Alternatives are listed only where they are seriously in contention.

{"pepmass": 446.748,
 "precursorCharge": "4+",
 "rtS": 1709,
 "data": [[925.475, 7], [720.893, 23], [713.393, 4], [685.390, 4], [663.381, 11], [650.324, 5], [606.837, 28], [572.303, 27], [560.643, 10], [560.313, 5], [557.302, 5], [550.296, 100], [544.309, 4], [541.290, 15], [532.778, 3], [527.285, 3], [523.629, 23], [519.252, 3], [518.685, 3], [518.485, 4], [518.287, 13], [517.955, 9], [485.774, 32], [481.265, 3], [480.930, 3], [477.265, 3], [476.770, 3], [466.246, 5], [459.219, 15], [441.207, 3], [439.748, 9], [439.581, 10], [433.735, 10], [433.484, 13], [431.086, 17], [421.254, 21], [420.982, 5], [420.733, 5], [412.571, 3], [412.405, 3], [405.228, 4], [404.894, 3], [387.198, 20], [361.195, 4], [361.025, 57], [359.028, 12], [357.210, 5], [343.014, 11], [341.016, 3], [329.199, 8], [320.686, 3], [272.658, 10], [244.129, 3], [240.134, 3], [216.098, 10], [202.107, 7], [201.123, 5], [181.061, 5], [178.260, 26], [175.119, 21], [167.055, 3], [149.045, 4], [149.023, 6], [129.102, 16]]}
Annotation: 175.119 y1; 387.198 y3; 557.302 y5; 421.254 y7^2+; 485.774 y8^2+; 550.296 y9^2+; 606.837 y10^2+; 404.894 y10^3+; 663.381 y11^2+; 720.893 y12^2+; 480.930 y12^3+; 523.629 y13^3+; 216.098 b2; 459.219 b4; 572.303 b5; 685.390 b6; 476.770 y8-H2O^2+; 477.265 y8-NH3^2+; 541.290 y9-H2O^2+; 441.207 b4-H2O; 527.285 b9-H2O^2+; 544.309 a5; 244.129 int(KD); 357.210 int(KDI); 405.228 y10^3+ iso1; 481.265 y12^3+ iso1
Best match: SQKDILEEKRAVPDR (near certain)
Modifications: none
Formula: C75H130N24O26
Monoisotopic mass: 1782.9588 Da
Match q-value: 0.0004

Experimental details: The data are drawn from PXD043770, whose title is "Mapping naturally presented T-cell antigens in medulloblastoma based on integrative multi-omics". Sample organism: Homo sapiens. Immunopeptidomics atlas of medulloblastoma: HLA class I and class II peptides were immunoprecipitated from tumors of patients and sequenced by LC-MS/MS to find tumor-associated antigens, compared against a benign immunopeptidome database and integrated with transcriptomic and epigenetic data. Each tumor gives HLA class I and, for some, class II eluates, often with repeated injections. Experimental condition: material: brain tumor tissue; clinical group: medulloblastoma; extract: HLA class II immunoprecipitation (Tü39 and L243). Digestion enzyme: none used. For these measurements the instrument was Orbitrap Fusion Lumos and fragmentation was done by HCD.